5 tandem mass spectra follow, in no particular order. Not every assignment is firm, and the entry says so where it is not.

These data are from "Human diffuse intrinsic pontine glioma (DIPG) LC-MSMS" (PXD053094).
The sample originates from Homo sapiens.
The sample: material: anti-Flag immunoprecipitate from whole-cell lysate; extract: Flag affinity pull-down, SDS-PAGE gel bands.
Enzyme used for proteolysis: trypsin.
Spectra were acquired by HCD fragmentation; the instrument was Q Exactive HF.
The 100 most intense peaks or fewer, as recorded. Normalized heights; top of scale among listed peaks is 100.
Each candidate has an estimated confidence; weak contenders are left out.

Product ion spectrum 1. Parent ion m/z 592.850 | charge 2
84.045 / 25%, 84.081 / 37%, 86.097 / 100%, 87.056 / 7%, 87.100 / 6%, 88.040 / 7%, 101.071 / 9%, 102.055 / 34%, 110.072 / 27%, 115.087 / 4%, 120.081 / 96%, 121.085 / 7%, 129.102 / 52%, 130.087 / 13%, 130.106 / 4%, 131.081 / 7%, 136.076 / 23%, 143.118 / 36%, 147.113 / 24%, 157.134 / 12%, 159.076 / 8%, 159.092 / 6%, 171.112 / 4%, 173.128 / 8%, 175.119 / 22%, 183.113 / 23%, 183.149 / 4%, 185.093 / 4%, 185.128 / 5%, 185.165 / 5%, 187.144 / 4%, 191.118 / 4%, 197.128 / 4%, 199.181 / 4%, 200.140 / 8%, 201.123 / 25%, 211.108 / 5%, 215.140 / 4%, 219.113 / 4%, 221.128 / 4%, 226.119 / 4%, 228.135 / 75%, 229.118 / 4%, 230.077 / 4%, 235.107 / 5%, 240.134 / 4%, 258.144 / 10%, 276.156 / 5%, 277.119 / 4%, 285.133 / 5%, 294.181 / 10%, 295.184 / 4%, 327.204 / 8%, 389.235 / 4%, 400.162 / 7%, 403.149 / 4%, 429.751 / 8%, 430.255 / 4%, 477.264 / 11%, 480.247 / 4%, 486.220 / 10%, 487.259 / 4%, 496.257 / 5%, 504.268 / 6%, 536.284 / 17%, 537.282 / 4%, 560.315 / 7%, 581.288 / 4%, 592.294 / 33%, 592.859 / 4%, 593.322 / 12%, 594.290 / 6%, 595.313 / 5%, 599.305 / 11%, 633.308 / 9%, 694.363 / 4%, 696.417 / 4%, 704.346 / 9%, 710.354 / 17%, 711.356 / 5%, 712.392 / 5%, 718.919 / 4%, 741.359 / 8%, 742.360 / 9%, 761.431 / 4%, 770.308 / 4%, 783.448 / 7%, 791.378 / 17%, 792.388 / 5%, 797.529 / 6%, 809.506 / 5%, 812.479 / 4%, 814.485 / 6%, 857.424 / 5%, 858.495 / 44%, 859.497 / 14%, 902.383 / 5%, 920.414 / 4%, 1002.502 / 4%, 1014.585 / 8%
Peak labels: 147.11 is y1 | 858.50 is y8 | 429.75 is y8++ | 1014.59 is y10 | 171.11 is b1 | 228.14 is b2 | 327.20 is b3 | 129.10 is y1-H2O | 130.09 is y1-NH3 | 143.12 is a1 | 200.14 is a2 | 486.22 is PSATE internal | 599.31 is PSATEI internal | 84.05 is immonium E-H2O | 84.08 is immonium K-NH3 | 86.10 is immonium L/I | 102.06 is immonium E | 87.10 is immonium L/I M+1 | 130.11 is y1-H2O M+1 | 430.26 is y8++ M+1 | 859.50 is y8 M+1
Peptide: (cam)-IGVPSATEIIK (85%)
Modifications: carbamidomethylation on the N-terminus; From protein: Nucleolar RNA helicase 2 (DDX21, Q9NR30); Position in protein: 563-573; Species: Homo sapiens; Residues the ladder does not order: P4-I10

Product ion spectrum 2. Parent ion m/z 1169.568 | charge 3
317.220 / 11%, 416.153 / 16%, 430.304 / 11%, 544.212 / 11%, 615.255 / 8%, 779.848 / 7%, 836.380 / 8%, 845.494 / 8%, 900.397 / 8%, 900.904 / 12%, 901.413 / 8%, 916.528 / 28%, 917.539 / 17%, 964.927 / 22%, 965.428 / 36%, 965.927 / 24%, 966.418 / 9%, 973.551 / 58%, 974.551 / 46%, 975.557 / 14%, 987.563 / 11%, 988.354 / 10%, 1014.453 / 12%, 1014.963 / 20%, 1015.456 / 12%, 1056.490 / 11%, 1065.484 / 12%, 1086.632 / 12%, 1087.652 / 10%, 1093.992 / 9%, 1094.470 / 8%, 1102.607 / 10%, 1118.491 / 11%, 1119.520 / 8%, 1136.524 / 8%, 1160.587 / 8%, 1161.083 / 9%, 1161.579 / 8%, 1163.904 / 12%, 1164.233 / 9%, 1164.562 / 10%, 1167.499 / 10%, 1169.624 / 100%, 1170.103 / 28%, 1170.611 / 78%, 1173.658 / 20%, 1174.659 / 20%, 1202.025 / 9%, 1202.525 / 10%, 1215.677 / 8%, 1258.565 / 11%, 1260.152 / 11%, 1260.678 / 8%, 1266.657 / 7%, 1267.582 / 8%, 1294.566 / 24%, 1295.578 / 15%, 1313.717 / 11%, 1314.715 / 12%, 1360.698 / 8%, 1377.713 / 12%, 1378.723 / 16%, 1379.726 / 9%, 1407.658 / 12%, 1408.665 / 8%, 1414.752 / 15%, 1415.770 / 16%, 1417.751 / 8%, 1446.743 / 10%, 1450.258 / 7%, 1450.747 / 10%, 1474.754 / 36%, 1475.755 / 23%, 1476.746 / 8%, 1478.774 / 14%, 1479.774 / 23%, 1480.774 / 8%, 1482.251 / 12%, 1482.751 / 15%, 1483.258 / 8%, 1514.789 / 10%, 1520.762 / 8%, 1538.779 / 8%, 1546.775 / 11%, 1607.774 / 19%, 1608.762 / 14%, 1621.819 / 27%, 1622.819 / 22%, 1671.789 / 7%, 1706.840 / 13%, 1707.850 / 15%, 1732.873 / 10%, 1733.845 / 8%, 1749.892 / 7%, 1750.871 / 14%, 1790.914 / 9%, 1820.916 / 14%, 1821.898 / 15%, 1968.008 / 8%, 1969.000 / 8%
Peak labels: 317.22 is y3 | 430.30 is y4 | 916.53 is y8 | 973.55 is y9 | 1086.63 is y10 | 1173.66 is y11 | 1377.71 is y13 | 1478.77 is y14 | 1260.15 is y22++ | 1446.74 is y25++ | 1482.25 is y26++ | 416.15 is b3 | 544.21 is b4 | 615.26 is b5 | 988.35 is b8 | 779.85 is b12++ | 836.38 is b13++ | 900.90 is b14++ | 965.43 is b15++ | 1014.96 is b16++ | 1065.48 is b17++ | 1093.99 is b18++ | 1167.50 is b19++ | 1267.58 is b21++ | 1360.70 is y13-NH3 | 1056.49 is b17-H2O++ | 1202.03 is b20-H2O++ | 1258.57 is b21-H2O++ | 1671.79 is b29-H2O++ | 1163.90 is parent-NH3+++ | 917.54 is y8 M+1 | 965.93 is b15++ M+1 | 974.55 is y9 M+1 | 975.56 is y9 M+2 | 1015.46 is b16++ M+1 | 1164.23 is parent-NH3+++ M+1 | 1164.56 is parent-NH3+++ M+2 | 1174.66 is y11 M+1 | 1202.53 is b20-H2O++ M+1 | 1378.72 is y13 M+1 | 1379.73 is y13 M+2 | 1479.77 is y14 M+1 | 1480.77 is y14 M+2 | 1482.75 is y26++ M+1 | 1483.26 is y26++ M+2
Peptide: YDHQAEEDLRN(deam)WIEEVTGM(ox)SIGPNFQLGLK (50%)

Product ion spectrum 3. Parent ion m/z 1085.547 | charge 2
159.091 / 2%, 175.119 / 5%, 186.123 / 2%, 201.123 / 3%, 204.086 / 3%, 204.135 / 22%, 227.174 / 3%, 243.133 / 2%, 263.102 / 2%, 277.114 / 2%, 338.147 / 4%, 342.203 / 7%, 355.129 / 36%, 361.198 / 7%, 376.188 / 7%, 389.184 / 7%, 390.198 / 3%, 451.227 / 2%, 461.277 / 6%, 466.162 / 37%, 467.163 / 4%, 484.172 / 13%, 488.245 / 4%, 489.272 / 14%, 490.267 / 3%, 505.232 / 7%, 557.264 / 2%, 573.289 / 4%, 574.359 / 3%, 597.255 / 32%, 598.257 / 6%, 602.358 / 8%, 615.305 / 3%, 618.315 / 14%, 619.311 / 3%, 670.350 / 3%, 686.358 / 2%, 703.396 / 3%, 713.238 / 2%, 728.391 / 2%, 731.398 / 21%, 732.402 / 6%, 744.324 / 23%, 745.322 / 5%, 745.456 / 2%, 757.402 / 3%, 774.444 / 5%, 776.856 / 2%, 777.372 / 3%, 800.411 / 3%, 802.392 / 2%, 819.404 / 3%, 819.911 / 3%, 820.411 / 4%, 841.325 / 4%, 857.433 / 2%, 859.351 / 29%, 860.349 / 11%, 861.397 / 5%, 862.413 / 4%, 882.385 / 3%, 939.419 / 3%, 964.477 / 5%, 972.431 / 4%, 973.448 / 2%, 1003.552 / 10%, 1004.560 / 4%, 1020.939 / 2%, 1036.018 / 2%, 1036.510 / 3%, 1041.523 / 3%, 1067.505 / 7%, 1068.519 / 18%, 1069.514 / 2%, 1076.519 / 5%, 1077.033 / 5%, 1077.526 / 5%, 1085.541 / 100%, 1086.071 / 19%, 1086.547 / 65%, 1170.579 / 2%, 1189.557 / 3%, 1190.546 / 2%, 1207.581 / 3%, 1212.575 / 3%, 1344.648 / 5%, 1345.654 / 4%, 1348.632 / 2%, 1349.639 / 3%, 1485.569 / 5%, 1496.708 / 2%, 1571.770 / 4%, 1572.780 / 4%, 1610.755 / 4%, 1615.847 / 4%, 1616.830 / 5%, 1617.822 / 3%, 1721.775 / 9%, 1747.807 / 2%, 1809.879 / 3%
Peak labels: 175.12 is y1 | 361.20 is y2 | 573.29 is y4 | 1212.58 is y9 | 1349.64 is y10 | 1496.71 is y11 | 1610.76 is y12 | 1747.81 is y13 | 1036.02 is y16++ | 1809.88 is b15 | 159.09 is immonium W
Peptide: VPLLHNFHSFLYQ(deam)PDWR (75%)

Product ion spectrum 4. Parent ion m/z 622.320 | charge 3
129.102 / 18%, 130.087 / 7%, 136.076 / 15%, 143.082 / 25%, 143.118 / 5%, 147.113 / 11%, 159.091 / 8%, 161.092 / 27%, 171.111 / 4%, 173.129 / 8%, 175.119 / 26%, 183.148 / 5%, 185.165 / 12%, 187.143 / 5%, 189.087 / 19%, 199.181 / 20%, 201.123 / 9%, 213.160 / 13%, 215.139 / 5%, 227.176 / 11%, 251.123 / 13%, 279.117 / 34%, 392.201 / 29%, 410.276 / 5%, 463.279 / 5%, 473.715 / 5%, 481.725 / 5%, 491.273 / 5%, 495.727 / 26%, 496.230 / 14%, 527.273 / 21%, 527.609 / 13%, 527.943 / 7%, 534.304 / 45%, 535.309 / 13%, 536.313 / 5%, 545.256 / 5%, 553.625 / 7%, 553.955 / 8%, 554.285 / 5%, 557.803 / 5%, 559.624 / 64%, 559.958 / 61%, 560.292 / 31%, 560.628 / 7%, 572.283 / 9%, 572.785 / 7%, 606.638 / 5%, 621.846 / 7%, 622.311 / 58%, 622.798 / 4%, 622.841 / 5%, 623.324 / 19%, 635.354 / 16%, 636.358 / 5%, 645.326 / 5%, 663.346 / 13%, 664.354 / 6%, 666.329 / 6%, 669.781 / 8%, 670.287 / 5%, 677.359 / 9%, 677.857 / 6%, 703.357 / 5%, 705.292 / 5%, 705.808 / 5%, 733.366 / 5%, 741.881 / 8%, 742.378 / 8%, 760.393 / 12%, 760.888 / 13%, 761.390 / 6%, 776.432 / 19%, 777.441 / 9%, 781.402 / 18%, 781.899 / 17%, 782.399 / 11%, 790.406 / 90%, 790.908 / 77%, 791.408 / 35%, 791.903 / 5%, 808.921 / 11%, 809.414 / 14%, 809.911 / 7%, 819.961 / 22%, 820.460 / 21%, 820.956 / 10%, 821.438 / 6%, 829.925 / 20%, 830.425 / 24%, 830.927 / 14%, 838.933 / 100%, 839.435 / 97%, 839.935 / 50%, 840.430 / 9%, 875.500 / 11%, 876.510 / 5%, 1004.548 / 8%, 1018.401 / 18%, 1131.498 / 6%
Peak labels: 175.12 is y1 | 534.30 is y4 | 663.35 is y5 | 776.43 is y6 | 875.50 is y7 | 1004.55 is y8 | 741.88 is y12++ | 790.41 is y13++ | 527.27 is y13+++ | 838.93 is y14++ | 559.62 is y14+++ | 189.09 is b2 | 733.37 is y12-NH3++ | 781.40 is y13-H2O++ | 829.93 is y14-H2O++ | 830.43 is y14-NH3++ | 161.09 is a2 | 185.17 is VI-CO internal | 213.16 is VI internal | 136.08 is immonium Y | 527.61 is y13+++ M+1 | 527.94 is y13+++ M+2 | 535.31 is y4 M+1 | 536.31 is y4 M+2 | 559.96 is y14+++ M+1 | 560.29 is y14+++ M+2 | 560.63 is y14+++ M+3 | 664.35 is y5 M+1 | 742.38 is y12++ M+1 | 777.44 is y6 M+1 | 781.90 is y13-H2O++ M+1 | 782.40 is y13-H2O++ M+2 | 790.91 is y13++ M+1 | 791.41 is y13++ M+2 | 791.90 is y13++ M+3 | 830.93 is y14-NH3++ M+1 | 839.44 is y14++ M+1 | 839.94 is y14++ M+2 | 840.43 is y14++ M+3 | 876.51 is y7 M+1
Peptide: STPPEVIVEVLEPYVR, carrying a calcium ion in place of two protons (+37.947 Da) at an undetermined site (90%)
From protein: RNA-binding protein 6 (RBM6, P78332); Position in protein: 666-681; Species: Homo sapiens

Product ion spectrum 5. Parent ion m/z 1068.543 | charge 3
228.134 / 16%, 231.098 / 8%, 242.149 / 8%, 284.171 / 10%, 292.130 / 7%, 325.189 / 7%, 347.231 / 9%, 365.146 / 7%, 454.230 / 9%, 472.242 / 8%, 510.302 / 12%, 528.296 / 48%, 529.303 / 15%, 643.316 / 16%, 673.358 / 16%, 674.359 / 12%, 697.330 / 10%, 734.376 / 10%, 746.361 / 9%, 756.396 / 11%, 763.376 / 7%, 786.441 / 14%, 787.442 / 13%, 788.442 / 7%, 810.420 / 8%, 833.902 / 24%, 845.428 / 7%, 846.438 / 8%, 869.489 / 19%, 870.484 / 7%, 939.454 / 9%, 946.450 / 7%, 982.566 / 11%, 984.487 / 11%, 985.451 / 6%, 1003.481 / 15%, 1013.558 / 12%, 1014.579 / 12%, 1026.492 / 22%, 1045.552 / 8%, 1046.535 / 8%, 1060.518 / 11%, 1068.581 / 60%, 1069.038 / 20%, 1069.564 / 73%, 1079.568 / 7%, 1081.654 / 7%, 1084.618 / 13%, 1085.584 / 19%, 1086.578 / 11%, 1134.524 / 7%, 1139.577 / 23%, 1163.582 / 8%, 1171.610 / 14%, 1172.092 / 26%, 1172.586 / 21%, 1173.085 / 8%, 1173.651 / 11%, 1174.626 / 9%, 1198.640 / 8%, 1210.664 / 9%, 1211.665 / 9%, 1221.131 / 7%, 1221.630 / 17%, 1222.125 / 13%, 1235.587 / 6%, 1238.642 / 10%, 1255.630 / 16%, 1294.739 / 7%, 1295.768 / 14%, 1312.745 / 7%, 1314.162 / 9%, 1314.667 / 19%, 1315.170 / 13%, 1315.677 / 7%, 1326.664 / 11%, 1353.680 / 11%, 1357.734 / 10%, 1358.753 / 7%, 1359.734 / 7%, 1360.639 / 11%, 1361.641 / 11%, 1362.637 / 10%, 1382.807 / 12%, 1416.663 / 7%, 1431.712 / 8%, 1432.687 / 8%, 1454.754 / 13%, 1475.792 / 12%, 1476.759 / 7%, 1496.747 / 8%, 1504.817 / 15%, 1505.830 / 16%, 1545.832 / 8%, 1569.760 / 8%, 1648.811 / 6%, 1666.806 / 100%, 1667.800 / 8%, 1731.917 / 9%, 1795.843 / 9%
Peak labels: 284.17 is y2 | 528.30 is y4 | 643.32 is y5 | 756.40 is y6 | 869.49 is y7 | 982.57 is y8 | 1081.65 is y9 | 1210.66 is y10 | 1357.73 is y11 | 1504.82 is y12 | 1171.61 is y19++ | 1221.13 is y20++ | 1314.16 is y21++ | 763.38 is b6 | 746.36 is b6-NH3 | 845.43 is b7-NH3 | 529.30 is y4 M+1 | 846.44 is b7-NH3 M+1 | 1211.67 is y10 M+1 | 1221.63 is y20++ M+1 | 1222.13 is y20++ M+2 | 1314.67 is y21++ M+1 | 1315.17 is y21++ M+2 | 1315.68 is y21++ M+3 | 1505.83 is y12 M+1
Peptide: VLNSYWVGEDSTYK(cam)FFEVILIDPFHK (55%) or VLNSYWVGE(cam)DSTYKFFEVILIDPFHK (20%) or VLNSYWVGED(cam)STYKFFEVILIDPFHK (10%)
From protein: Large ribosomal subunit protein eL15 (RPL15, P61313); Position in protein: 115-140; Species: Homo sapiens